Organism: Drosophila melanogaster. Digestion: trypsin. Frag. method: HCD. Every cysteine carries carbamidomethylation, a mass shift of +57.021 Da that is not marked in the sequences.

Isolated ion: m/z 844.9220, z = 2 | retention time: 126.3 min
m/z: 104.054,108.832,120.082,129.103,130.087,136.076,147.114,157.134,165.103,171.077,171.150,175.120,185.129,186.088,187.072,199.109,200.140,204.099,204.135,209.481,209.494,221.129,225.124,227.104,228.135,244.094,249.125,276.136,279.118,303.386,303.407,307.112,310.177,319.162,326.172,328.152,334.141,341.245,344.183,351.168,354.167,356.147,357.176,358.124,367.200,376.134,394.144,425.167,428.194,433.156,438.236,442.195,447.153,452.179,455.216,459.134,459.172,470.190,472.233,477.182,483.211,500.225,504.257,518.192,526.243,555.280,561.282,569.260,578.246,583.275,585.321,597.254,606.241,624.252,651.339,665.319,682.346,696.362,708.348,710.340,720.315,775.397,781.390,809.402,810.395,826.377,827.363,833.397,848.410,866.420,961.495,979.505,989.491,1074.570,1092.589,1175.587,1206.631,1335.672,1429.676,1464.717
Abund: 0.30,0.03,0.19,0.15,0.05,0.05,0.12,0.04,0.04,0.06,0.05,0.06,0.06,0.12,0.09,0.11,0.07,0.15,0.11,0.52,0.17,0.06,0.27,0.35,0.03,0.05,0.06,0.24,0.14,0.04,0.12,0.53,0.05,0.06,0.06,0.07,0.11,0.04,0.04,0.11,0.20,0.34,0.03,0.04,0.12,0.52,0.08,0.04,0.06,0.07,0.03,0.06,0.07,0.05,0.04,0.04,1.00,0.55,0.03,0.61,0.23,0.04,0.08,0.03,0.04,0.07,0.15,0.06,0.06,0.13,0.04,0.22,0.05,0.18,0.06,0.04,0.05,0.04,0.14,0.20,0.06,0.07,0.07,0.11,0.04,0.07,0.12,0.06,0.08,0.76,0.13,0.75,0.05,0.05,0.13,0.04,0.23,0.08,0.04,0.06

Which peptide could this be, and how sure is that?
(+27.99)-VPEENILGTFGHGYK [high, 90%]

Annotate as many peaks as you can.
866.420: y_8, 979.505: y_9, 470.190: int(PEEN), 356.147: int(PEE), 225.124: b_2, 1206.631: y_11, 483.211: b_4, 597.254: b_5, 710.340: b_6, 354.167: b_3, 120.082: immonium F, 561.282: y_5, 129.103: y_1-18, 708.348: y_6, 583.275: int(PEENI), 961.495: y_9-18, 1092.589: y_10, 367.200: y_3, 147.114: y_1, 809.402: y_7, 848.410: y_8-18, 504.257: y_4, 1335.672: y_12, 781.390: y_14^2, 569.260: a_5, 326.172: a_3, 1464.717: y_13, 310.177: y_2, 682.346: a_6, 130.087: y_1-17, 1074.570: y_10-18, 136.076: immonium Y, 455.216: a_4, 696.362: int(PEENIL), 357.176: int(ENI)